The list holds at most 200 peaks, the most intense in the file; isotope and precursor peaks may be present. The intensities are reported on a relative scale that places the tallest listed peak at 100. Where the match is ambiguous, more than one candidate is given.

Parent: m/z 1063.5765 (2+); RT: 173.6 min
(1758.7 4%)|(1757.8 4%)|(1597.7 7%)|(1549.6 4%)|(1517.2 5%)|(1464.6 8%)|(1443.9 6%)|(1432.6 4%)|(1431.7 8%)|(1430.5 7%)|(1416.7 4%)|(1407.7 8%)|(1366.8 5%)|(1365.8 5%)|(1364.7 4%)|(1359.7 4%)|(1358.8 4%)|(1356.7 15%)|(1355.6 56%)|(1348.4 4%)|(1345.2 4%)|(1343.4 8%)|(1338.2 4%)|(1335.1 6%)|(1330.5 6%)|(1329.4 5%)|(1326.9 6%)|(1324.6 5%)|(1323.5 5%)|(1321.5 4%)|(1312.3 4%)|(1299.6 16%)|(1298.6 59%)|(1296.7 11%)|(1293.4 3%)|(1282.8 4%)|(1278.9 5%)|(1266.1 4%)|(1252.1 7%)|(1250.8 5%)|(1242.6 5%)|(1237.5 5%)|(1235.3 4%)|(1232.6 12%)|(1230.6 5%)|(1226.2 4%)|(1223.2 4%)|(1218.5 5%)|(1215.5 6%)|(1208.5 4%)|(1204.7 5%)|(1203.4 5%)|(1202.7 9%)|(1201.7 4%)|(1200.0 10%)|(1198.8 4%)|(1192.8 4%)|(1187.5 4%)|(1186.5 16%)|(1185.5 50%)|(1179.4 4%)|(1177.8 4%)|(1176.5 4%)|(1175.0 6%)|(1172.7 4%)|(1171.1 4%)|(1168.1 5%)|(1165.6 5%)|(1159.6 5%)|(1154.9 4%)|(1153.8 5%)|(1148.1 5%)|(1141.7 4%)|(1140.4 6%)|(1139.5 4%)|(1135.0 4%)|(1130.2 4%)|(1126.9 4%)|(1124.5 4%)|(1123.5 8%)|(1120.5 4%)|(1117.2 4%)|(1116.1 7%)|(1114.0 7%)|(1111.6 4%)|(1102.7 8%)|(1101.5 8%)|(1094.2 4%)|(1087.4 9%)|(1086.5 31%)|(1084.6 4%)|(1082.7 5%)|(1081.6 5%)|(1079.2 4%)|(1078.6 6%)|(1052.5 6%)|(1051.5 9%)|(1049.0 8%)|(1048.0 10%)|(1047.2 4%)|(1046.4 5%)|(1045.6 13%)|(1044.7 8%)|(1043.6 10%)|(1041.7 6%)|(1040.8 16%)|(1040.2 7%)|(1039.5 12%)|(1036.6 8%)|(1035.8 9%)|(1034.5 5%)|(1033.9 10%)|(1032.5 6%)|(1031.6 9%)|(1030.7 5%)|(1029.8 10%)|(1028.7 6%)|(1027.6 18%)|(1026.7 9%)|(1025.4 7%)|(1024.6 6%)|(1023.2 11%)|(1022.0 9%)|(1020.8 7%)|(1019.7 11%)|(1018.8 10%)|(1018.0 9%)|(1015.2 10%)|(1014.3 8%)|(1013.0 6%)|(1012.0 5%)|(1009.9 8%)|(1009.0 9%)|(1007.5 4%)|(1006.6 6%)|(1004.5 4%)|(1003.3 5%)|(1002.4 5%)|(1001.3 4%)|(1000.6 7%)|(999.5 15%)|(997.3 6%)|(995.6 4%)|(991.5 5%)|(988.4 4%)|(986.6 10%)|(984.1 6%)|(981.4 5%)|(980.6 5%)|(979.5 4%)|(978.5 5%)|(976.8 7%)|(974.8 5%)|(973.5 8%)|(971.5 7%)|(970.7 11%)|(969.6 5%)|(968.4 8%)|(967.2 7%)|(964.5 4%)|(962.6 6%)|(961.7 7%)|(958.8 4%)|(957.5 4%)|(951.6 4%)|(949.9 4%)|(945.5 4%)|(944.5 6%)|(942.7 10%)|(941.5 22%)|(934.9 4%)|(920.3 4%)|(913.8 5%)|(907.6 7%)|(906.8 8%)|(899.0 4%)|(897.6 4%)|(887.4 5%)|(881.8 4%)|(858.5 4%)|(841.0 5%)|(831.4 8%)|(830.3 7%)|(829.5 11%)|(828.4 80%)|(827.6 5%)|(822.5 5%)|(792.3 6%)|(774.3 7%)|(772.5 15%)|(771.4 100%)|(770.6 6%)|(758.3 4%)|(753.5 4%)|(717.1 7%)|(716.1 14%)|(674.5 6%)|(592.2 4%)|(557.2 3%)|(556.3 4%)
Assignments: 771.4 y6, 828.4 y7, 941.5 y8, 1296.7 y12, 887.4 b10, 1086.5 b12, 1185.5 b13, 1298.6 b14, 1355.6 b15, 753.5 y6-H2O, 772.5 y6 M+1, 829.5 y7 M+1, 1087.4 b12 M+1, 1186.5 b13 M+1, 1299.6 b14 M+1, 1356.7 b15 M+1
Match: [Acetyl]-AGAAPTTAFGQAVIGPPGSGK[TMT6plex]
How sure: 99%
Next best: none found
Mods: acetylation on the N-terminus and a TMT 6/10/11-plex tag on K21; Chemical formula: C92[13C]4H153N24[15N]O29; Error: +0.7 ppm; Matched intensity: 31%; Neutral mass: 2125.138 Da; Order taken from the database: A1-F9, Q11-A12, P16-K21

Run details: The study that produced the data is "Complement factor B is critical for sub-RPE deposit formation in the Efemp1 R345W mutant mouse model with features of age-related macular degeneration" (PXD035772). Sampled organism(s): Mus musculus. Protease: trypsin. Spectra were acquired by CID fragmentation; the instrument was Orbitrap Fusion Lumos. The fragment scans are low resolution (about ±0.5 m/z).